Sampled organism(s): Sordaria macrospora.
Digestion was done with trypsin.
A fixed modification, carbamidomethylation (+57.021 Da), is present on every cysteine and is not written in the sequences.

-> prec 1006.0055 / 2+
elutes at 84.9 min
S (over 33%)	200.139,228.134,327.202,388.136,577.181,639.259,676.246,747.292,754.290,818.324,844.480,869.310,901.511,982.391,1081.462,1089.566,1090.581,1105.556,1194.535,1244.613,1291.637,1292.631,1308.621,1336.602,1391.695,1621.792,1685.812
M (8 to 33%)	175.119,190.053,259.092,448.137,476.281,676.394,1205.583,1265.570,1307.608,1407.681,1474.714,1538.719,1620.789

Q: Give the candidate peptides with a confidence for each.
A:
- NLVFM(ox)VSDGMGPASLSLTR, probable, 95%

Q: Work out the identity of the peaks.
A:
m/z 327.202: b3
m/z 901.511: y9
m/z 1292.631: y13 isotope
m/z 228.134: b2
m/z 200.139: a2
m/z 1291.637: y13
m/z 844.480: y8
m/z 1089.566: y11
m/z 476.281: y4
m/z 175.119: y1
m/z 676.394: y6

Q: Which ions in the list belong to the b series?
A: b2 and b3.

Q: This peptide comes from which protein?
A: Alkaline phosphatase (SMACR_01952, A0A8S8ZLL2), residues 95 to 113.